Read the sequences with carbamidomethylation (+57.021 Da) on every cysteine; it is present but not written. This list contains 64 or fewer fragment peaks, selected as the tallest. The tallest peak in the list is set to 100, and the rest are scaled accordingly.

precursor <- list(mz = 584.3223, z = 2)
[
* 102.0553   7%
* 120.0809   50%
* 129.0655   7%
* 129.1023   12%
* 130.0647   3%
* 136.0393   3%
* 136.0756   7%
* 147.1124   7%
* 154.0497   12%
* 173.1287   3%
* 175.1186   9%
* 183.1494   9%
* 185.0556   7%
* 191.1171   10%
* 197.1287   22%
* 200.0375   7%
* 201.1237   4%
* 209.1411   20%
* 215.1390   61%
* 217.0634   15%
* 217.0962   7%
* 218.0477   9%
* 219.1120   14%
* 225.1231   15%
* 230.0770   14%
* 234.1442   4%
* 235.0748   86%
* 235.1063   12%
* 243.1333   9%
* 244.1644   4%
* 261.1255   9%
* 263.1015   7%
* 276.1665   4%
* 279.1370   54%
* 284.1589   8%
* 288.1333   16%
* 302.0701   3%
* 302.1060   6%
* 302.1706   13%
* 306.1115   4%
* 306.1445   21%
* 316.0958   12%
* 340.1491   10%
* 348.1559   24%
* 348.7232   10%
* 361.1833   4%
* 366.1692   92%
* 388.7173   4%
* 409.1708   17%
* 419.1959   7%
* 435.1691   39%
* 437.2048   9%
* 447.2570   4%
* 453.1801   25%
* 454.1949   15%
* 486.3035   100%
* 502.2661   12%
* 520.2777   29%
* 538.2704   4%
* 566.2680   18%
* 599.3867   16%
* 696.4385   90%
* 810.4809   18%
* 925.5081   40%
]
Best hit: EIDNPLPLTR [0.99]
Mods: none
Elemental formula: C51H86N14O17
Error: +0.4 ppm
Backbone bonds with an ion: 7 of 9
From protein: Glyoxalase (BSQ49_10685, A0A3Q8CZ90)
Residues: 65-74
Protein's organism: Liquorilactobacillus hordei
Observed mass: 1166.630 Da
Residues whose order the peaks leave open: E1-I2, P7-L8
Peak assignments: 175.1186 (y1) | 276.1665 (y2) | 486.3035 (y4) | 599.3867 (y5) | 696.4385 (y6) | 348.7232 (y6++) | 810.4809 (y7) | 925.5081 (y8) | 243.1333 (b2) | 225.1231 (b2-H2O) | 340.1491 (b3-H2O) | 454.1949 (b4-H2O) | 102.0553 (a1) | 215.1390 (a2)

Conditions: The enzyme used for digestion was trypsin. Measured on Q Exactive HF (HCD).